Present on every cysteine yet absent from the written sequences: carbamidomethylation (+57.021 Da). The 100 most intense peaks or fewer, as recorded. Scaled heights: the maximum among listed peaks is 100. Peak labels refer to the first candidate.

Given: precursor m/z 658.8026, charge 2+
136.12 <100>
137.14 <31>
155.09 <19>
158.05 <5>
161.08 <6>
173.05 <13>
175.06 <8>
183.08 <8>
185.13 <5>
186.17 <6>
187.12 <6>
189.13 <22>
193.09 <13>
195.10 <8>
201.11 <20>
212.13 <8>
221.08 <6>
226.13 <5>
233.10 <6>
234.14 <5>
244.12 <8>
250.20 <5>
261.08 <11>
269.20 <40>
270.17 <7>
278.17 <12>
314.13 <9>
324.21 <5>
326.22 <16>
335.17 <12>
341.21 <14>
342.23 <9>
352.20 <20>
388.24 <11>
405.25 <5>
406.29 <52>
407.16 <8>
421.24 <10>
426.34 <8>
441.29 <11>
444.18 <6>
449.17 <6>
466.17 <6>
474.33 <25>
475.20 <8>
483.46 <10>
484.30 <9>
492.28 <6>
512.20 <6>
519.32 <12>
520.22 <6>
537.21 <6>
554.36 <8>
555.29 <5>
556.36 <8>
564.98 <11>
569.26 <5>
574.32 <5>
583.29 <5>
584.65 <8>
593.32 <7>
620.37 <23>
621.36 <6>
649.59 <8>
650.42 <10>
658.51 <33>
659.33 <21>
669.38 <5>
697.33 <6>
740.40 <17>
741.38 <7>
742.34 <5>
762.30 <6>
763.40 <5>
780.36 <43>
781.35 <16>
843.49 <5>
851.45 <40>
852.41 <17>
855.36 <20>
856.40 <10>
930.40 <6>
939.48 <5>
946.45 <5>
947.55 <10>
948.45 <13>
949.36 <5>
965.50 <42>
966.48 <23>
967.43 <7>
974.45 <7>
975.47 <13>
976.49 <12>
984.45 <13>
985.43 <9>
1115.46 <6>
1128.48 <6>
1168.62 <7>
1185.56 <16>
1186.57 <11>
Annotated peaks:
155.09	y1 +K[Label:13C(6)15N(2)]
212.13	y2 +G
269.20	y3 +G
406.29	y4 +H
519.32	y5 +L
620.37	y6 +T
780.36	y7 +C
851.45	y8 +A
426.34	y8 2+
965.50	y9 +N
483.46	y9 2+
1128.48	y10 +Y
564.98	y10 2+
1185.56	y11 +G
593.32	y11 2+
189.13	b2 +MG
352.20	b3 +Y
466.17	b4 +N
537.21	b5 +A
697.33	b6 +C
195.10	y2-NH3
388.24	y4-H2O
948.45	y9-NH3
1168.62	y11-NH3
449.17	b4-NH3
161.08	a2
324.21	a3
136.12	Imm-Y
407.16	y4 iso1
621.36	y6 iso1
781.35	y7 iso1
852.41	y8 iso1
949.36	y9-NH3 iso1
966.48	y9 iso1
1186.57	y11 iso1
Candidate peptides:
1. MGYNACTLHGGK[Label:13C(6)15N(2)]	near certain
Modifications: a heavy SILAC label on K12 | Calculated mass: 1315.5893 Da | Precursor error: +1.0 ppm | Bonds covered: 11 of 11 | Protein: Probable ATP-dependent RNA helicase DDX23 (DDX23, Q9BUQ8) | Protein positions: 687-698 | Species: Homo sapiens | Residues whose order the peaks leave open: none

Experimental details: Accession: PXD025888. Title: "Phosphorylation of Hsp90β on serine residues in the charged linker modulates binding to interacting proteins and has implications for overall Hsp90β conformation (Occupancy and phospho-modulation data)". Sample source (organism): Homo sapiens. Data were collected on Orbitrap Fusion. Fragment tolerance: 0.5 m/z.